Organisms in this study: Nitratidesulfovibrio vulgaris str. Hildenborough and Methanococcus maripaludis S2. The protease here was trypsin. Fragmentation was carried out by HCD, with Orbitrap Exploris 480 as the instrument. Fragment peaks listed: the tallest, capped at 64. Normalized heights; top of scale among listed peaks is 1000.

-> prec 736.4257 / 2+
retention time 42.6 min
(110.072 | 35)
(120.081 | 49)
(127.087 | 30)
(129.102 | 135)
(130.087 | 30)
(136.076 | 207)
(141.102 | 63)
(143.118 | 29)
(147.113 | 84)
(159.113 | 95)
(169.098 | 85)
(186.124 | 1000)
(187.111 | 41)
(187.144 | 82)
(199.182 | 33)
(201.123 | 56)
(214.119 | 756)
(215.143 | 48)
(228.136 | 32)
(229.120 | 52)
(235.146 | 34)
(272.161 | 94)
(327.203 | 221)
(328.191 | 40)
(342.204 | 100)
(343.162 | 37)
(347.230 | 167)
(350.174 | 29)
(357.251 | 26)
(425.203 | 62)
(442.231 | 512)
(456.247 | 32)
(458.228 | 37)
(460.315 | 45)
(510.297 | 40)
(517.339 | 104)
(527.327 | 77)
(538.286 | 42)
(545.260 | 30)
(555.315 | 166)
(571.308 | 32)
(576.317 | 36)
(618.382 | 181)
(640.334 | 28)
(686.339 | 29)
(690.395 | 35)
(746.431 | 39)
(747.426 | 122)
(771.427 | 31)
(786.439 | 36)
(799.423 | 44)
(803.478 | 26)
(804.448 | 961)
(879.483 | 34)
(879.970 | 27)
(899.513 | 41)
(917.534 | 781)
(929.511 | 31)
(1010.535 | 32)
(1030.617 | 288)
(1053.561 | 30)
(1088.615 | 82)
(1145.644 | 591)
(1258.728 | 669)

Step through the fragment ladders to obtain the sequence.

The 2+ precursor ion, m/z 736.4257, has neutral mass 1470.837 Da.

The y ladder begins at 19.018 (water plus a proton) and is read from the C-terminus:
y1 147.113: +128.095 = K
y3 347.230: +200.117 = a gap consistent with L/I + S, or T + V
y4 460.315: +113.085 = L/I
y5 517.339: +57.024 = G
y6 618.382: +101.043 = T
y7 747.426: +129.044 = E
y8 804.448: +57.022 = G
y9 917.534: +113.086 = L/I
y10 1030.617: +113.083 = L/I
y11 1145.644: +115.027 = D
y12 1258.728: +113.084 = L/I
Subtracting the last y ion from MH+: 213.12 = a gap consistent with G + R, or N + V

b series, reading in from the N-terminus, initial value a proton (1.007):
b2 214.119: +213.112 = a gap consistent with G + R, or N + V
b3 327.203: +113.084 = L/I
b4 442.231: +115.028 = D
b5 555.315: +113.084 = L/I

Result: [213.112 Da]LDLLGETGL[200.117 Da]K, incomplete where a mass is shown. L stands for leucine or isoleucine, which have the same mass.

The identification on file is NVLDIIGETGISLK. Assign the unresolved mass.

NV weighs 213.111, for the gap of 213.112.
SL weighs 200.116, for the gap of 200.117.
Its calculated mass is 1470.829 Da, and the precursor gives 1470.837.

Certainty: 99%
Peak assignments: [(129.102, "y1-H2O"), (130.087, "y1-NH3"), (147.113, "y1"), (186.124, "a2"), (201.123, "int. IS"), (214.119, "b2"), (229.120, "int. LD"), (272.161, "int. TGI"), (327.203, "b3"), (342.204, "int. LDI"), (347.230, "y3"), (425.203, "b4-NH3"), (442.231, "b4"), (460.315, "y4"), (517.339, "y5"), (538.286, "b5-NH3"), (555.315, "b5"), (618.382, "y6"), (747.426, "y7"), (786.439, "y8-H2O"), (804.448, "y8"), (917.534, "y9"), (1030.617, "y10"), (1145.644, "y11"), (1258.728, "y12")]